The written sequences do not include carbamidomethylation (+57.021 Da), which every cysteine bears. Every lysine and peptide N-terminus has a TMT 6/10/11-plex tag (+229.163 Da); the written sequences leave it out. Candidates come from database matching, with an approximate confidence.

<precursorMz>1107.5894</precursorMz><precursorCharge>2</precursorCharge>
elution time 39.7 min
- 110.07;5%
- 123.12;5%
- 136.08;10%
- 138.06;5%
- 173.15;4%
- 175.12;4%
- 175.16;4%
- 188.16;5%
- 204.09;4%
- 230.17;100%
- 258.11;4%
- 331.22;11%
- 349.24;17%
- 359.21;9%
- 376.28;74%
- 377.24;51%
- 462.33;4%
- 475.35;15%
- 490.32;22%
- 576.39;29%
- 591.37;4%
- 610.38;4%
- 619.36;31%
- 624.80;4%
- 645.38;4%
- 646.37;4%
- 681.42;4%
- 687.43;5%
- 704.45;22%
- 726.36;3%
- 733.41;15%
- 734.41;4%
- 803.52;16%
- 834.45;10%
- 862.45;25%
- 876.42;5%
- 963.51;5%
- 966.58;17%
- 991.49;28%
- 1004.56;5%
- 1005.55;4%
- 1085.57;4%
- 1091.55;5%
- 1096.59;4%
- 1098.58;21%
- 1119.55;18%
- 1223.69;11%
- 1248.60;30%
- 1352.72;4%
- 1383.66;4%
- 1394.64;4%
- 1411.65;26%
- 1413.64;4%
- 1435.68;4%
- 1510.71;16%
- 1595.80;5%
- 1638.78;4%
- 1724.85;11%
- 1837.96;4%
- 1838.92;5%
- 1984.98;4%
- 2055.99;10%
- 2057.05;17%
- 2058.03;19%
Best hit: FIENEEQEYVQTVK (high)
Molecular formula: C94[13C]8H158N20[15N]2O32; Bond coverage: 13 of 13; Source protein: Annexin A1 (ANXA1, P04083); Measured neutral mass: 2213.164 Da; Residues the ladder does not order: none
Fragment annotation:
ion	m/z
y1	376.28
y2	475.35
y3	576.39
y4	704.45
y5	803.52
y6	966.58
y8	1223.69
y9	1352.72
y11	1595.80
y12	1724.85
y13	1837.96
b1	377.24
b2	490.32
b3	619.36
b4	733.41
b5	862.45
b6	991.49
b7	1119.55
b8	1248.60
b9	1411.65
b10	1510.71
b11	1638.78
b13	1838.92
y4-NH3	687.43
b9-NH3	1394.64
a1	349.24
a2	462.33
a3	591.37
a5	834.45
a7	1091.55
a9	1383.66
p-H2O(2+)	1098.58
int EQ	258.11
imm(Y)	136.08
cleaved tag	230.17

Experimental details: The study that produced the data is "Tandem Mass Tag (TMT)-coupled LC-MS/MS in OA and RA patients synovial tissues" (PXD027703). Biological source: Homo sapiens. Protein cleavage by trypsin. Acquired on Q Exactive with HCD.